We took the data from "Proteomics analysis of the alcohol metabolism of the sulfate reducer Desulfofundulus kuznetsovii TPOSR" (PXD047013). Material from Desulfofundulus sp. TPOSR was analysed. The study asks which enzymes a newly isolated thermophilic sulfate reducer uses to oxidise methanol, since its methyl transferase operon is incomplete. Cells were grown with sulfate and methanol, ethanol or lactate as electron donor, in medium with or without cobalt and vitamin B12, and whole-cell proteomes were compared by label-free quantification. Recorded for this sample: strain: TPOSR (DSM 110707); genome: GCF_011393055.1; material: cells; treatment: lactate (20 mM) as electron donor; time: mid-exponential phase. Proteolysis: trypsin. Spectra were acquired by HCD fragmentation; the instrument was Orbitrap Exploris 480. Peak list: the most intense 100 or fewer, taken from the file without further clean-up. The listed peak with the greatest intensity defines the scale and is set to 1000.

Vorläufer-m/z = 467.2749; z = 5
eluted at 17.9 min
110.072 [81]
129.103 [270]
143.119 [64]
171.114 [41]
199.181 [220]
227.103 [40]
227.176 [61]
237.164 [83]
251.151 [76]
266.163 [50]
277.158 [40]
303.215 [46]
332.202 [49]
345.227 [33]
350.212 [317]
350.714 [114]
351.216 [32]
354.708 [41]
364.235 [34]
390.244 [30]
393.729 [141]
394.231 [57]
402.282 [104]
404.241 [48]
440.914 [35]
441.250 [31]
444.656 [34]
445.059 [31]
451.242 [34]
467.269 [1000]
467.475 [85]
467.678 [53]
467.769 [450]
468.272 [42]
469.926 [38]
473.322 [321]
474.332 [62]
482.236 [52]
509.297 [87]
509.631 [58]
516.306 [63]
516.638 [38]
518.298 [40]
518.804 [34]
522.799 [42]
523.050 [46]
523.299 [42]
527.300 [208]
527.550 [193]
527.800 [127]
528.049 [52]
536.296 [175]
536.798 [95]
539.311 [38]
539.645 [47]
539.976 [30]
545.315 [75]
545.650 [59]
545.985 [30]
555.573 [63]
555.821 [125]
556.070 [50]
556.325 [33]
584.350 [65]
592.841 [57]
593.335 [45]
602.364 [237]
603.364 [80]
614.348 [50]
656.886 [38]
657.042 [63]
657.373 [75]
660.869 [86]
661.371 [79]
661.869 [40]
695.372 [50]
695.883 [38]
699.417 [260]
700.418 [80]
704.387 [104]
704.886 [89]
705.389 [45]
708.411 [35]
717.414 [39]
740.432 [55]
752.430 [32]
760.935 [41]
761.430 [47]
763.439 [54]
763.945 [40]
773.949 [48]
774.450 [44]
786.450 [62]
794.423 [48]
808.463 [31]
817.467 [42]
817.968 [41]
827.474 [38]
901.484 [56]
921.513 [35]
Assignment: ILHKTDVGGVKIGLDSPEAVRK
Chance of being right: 99%
Mods: none | Formula: C103H178N30O31 | Precursor error: +4.6 ppm | Protein match: Acetyltransferase (SAMN02745219_01243, A0A1M6ELP2) | Residues: 506-527 | Measured neutral mass: 2331.338 Da
Peak assignments: 303.215 -> y2, 402.282 -> y3, 473.322 -> y4, 237.164 -> y4++, 602.364 -> y5, 699.417 -> y6, 350.212 -> y6++, 786.450 -> y7, 393.729 -> y7++, 901.484 -> y8, 451.242 -> y8++, 536.296 -> y10++, 592.841 -> y11++, 656.886 -> y12++, 763.439 -> y15++, 509.297 -> y15+++, 614.348 -> y18+++, 657.042 -> y19+++, 740.432 -> y21+++, 444.656 -> y21^5, 227.176 -> b2, 364.235 -> b3, 708.411 -> b6, 354.708 -> b6++, 404.241 -> b7++, 921.513 -> b9, 773.949 -> b15++, 516.306 -> b15+++, 817.467 -> b16++, 545.315 -> b16+++, 129.103 -> y1-H2O, 584.350 -> y5-H2O, 808.463 -> b16-H2O++, 199.181 -> a2, 143.119 -> int(IG-CO), 171.114 -> int(IG), 227.103 -> int(PE), 251.151 -> int(LH), 266.163 -> int(HK), 482.236 -> int(HKTD), 110.072 -> Imm-H, 350.714 -> y6++ M+1, 351.216 -> y6++ M+2, 394.231 -> y7++ M+1, 509.631 -> y15+++ M+1, 516.638 -> b15+++ M+1, 536.798 -> y10++ M+1, 545.650 -> b16+++ M+1, 545.985 -> b16+++ M+2, 603.364 -> y5 M+1, 657.373 -> y19+++ M+1, 700.418 -> y6 M+1, 763.945 -> y15++ M+1, 774.450 -> b15++ M+1, 817.968 -> b16++ M+1